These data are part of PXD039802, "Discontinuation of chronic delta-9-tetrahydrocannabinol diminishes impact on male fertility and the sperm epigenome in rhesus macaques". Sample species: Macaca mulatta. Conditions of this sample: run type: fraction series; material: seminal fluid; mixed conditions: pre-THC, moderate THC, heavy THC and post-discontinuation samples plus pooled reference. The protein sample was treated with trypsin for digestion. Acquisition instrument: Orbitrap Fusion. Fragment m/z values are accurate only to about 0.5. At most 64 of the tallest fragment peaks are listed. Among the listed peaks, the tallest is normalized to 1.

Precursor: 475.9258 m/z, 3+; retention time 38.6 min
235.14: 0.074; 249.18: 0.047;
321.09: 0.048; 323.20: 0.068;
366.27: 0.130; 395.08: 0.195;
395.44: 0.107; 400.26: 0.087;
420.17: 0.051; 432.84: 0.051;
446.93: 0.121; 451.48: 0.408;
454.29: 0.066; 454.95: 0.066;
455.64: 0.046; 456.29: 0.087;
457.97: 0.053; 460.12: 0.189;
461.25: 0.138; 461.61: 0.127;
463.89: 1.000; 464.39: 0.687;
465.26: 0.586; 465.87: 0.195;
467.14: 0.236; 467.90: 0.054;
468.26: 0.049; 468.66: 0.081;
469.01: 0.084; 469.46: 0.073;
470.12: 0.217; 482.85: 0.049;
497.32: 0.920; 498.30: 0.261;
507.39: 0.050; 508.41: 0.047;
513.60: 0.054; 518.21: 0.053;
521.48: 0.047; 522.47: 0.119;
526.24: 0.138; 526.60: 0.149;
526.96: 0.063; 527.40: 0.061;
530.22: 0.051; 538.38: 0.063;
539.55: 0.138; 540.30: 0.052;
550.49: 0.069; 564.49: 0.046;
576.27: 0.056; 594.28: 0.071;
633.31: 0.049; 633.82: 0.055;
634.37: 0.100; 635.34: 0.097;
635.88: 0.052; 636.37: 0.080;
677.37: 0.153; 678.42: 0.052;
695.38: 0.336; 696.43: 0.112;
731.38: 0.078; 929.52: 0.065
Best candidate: (+304.21)-MASTPHPPGAR (very high)
Mods: a TMTpro tag on the N-terminus | Precursor mass error: +2.6 ppm | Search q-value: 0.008 | Observed mass: 1424.756 Da | Residues the ladder does not order: M1-A2, P8-R11
What each peak is: 497.32 = y5, 451.48 = y9-H2O^2, 695.38 = b4, 498.30 = y5 iso1, 470.12 = precursor-H2O^3, 460.12 = y9^2, 677.37 = b4-H2O, 366.27 = y7^2, 696.43 = b4 iso1, 634.37 = y6, 456.29 = b6-H2O^2, 400.26 = y4, 731.38 = y7, 594.28 = b3, 929.52 = b6, 678.42 = b4-H2O iso1, 507.39 = b2, 249.18 = y5^2